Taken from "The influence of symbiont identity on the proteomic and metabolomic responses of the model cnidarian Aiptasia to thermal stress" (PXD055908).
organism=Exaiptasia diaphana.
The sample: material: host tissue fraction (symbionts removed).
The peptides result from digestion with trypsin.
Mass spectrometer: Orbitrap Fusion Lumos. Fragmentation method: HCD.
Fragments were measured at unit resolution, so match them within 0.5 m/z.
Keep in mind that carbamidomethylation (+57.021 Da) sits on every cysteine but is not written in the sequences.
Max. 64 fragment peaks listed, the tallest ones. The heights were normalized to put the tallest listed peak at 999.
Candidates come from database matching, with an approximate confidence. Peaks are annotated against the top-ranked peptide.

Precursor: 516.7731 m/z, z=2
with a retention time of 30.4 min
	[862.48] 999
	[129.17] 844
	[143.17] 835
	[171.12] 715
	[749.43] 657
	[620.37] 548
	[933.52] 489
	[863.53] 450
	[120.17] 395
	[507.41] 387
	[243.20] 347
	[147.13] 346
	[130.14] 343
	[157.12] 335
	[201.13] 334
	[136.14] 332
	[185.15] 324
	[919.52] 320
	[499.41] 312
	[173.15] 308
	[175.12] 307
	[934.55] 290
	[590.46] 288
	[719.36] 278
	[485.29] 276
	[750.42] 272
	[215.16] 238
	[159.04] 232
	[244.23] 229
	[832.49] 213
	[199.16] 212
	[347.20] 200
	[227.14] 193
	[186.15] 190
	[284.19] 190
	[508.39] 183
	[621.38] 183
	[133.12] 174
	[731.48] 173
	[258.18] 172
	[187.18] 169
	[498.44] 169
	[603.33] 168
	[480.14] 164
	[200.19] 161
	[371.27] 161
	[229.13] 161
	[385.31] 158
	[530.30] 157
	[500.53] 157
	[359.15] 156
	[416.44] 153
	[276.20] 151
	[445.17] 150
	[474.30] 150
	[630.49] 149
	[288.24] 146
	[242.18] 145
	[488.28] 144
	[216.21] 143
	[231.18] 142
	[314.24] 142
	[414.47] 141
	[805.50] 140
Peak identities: 147.13 -> y1 +K; 276.20 -> y2 +E; 347.20 -> y3 +A; 507.41 -> y4 +C; 620.37 -> y5 +L; 749.43 -> y6 +E; 862.48 -> y7 +L; 933.52 -> y8 +A; 171.12 -> b2 +VA; 284.19 -> b3 +L; 129.17 -> y1-H2O; 258.18 -> y2-H2O; 603.33 -> y5-NH3; 143.17 -> a2; 385.31 -> a4; 621.38 -> y5 isotope; 750.42 -> y6 isotope; 863.53 -> y7 isotope; 934.55 -> y8 isotope
Suggested sequence: VALELCAEK
Estimated confidence: very strong, 99%
Other possibilities: -
Calculated monoisotopic mass: 1031.5321 Da
Precursor error: -0.5 ppm
Cleavages seen: 8 of 8
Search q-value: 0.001
Source protein: Uncharacterized protein (A0A913XLW4)
Protein positions: 75-83
Taxon: Exaiptasia diaphana
Neutral mass: 1031.532 Da